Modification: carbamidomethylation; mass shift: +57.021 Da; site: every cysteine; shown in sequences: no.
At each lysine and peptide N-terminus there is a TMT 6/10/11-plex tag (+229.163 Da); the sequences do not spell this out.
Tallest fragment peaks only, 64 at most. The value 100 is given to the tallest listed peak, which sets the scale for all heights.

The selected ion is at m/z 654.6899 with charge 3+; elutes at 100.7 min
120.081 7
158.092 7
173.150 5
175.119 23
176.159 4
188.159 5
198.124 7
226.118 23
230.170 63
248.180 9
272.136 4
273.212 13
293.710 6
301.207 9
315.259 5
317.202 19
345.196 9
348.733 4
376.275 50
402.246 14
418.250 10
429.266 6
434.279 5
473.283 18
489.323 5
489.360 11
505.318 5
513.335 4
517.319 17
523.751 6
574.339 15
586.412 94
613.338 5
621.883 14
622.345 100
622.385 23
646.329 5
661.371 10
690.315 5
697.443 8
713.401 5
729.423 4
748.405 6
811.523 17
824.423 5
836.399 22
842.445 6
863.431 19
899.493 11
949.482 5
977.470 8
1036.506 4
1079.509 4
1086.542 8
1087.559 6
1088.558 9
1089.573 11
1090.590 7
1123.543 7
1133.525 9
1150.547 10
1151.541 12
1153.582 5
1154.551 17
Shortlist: {"STVGSSDNSSPQPLK": "high, 99%"}
Monoisotopic mass: 1961.0471 Da
Intensity explained: 45%
Cleavages seen: 12 of 14
Protein: Doublecortin domain-containing protein 2 (DCDC2, Q9UHG0)
Protein positions: 261-275
Taxon: Homo sapiens
Measured neutral mass: 1961.048 Da
Order not shown by the fragments: P11-Q12
Explained peaks:
y(1) 376.28
y(2) 489.36
y(3) 586.41
y(3)++ 293.71
y(5) 811.52
b(1) 317.20
b(2) 418.25
b(3) 517.32
b(4) 574.34
b(5) 661.37
b(6) 748.41
b(7) 863.43
b(8) 977.47
b(10) 1151.54
y(4)-NH3 697.44
b(10)-H2O 1133.53
a(3) 489.32
a(8) 949.48
a(10) 1123.54
cleaved tag 230.17

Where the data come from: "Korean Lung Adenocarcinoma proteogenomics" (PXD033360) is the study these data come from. The sample was sourced from Homo sapiens. Sample conditions: material: lung tissue; clinical group: never-smoker lung adenocarcinoma without EGFR or ALK alteration; extract: tryptic peptides, high-pH reversed-phase fraction, global proteome; fraction: 10. Proteins were digested with trypsin. Instrument: Q Exactive (fragmentation by HCD).